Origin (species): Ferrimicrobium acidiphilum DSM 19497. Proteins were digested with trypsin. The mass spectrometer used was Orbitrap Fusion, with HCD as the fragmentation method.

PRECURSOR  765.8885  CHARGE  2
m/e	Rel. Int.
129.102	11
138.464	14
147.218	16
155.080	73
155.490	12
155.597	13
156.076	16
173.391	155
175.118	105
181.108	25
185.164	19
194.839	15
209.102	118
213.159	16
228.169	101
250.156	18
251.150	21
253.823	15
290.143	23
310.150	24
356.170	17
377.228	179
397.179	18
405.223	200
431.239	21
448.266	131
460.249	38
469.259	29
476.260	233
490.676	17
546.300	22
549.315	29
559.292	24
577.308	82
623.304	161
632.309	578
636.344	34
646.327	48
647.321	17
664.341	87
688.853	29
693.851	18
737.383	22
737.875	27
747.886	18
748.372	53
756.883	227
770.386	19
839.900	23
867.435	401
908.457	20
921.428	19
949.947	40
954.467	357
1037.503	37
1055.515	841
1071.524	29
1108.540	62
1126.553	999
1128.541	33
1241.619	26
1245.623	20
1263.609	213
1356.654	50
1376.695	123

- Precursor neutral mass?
  It is 1529.762 Da, since (m/z − 1.00728) × 2 gives that value.

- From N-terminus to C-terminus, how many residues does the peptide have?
  Its length is 14 residues.

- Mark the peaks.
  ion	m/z
y1	175.118
y2	290.143
y4	460.249
y5	623.304
y6	770.386
y7	867.435
y8	954.467
y9	1055.515
y10	1126.553
y11	1263.609
y11^2	632.309
y12	1376.695
y12^2	688.853
y13^2	737.383
b2	155.080
b4	405.223
b5	476.260
b6	577.308
b7	664.341
b9	908.457
b10	1071.524
b11	1128.541
b12	1241.619
b13	1356.654
y9-H2O	1037.503
y10-H2O	1108.540
b3-H2O	250.156
b6-H2O	559.292
b7-H2O	646.327
a4	377.228
a5	448.266
a6	549.315
a7	636.344
parent-H2O^2	756.883
int(HA-CO)	181.108
int(HA)	209.102
int(LH)	251.150
int(HAT)	310.150
int(HATS)	397.179

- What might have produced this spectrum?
  GPLHATSPFYGIDR - 99%